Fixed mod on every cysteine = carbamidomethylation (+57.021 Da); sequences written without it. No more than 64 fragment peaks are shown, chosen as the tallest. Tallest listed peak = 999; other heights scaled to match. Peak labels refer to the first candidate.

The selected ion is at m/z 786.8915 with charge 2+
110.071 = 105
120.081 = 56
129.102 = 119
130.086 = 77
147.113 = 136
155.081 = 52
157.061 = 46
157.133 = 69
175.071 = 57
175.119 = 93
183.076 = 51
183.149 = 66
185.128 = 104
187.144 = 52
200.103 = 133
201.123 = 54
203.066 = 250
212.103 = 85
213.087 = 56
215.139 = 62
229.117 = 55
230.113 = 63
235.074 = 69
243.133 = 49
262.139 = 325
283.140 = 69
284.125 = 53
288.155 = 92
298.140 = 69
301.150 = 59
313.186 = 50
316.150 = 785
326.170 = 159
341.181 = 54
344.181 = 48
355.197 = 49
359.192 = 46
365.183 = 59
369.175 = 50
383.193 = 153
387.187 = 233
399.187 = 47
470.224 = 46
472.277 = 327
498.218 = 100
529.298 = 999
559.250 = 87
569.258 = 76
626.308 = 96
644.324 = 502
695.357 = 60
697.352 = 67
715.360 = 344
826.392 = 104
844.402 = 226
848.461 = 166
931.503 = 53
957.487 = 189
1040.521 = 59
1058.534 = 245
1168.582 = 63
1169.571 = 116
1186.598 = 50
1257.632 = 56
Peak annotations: 147.113 = y(1); 262.139 = y(2); 472.277 = y(4); 529.298 = y(5); 644.324 = y(6); 715.360 = y(7); 844.402 = y(8); 957.487 = y(9); 1058.534 = y(10); 1186.598 = y(11); 1257.632 = y(12); 203.066 = b(2); 316.150 = b(3); 387.187 = b(4); 129.102 = y(1)-H2O; 130.086 = y(1)-NH3; 626.308 = y(6)-H2O; 697.352 = y(7)-H2O; 826.392 = y(8)-H2O; 1040.521 = y(10)-H2O; 1168.582 = y(11)-H2O; 1169.571 = y(11)-NH3; 298.140 = b(3)-H2O; 369.175 = b(4)-H2O; 498.218 = b(5)-NH3; 175.071 = a(2); 288.155 = a(3); 359.192 = a(4); 155.081 = internal GP; 157.133 = internal LA-CO; 185.128 = internal LA; 187.144 = internal TL-CO; 200.103 = internal AQ; 201.123 = internal DL-CO; 212.103 = internal QT-H2O; 215.139 = internal TL; 229.117 = internal DL; 230.113 = internal QT; 243.133 = internal LE; 283.140 = internal AQT-H2O; 301.150 = internal AQT; 313.186 = internal LAQ; 326.170 = internal PLD; 344.181 = internal TLE; 383.193 = internal N[Deamidated]GPL
Matches:
1. SDLAQTLEAN[Deamidated]GPLDK, 0.99
Theoretical neutral mass: 1571.7679 Da
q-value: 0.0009
Order taken from the database: S1-D2, P12-L13

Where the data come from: Species listed for the study: Spodoptera frugiperda and Trichoplusia ni. Sample conditions: strain: Sf21; material: cells; extract: tryptic peptides, high pH reversed-phase prefractionated; method: MaxQuant Andromeda peak list, HCD FTMS. Proteins were digested with trypsin. Where isotope peaks gave a fragment's charge, it was converted to its singly charged m/z.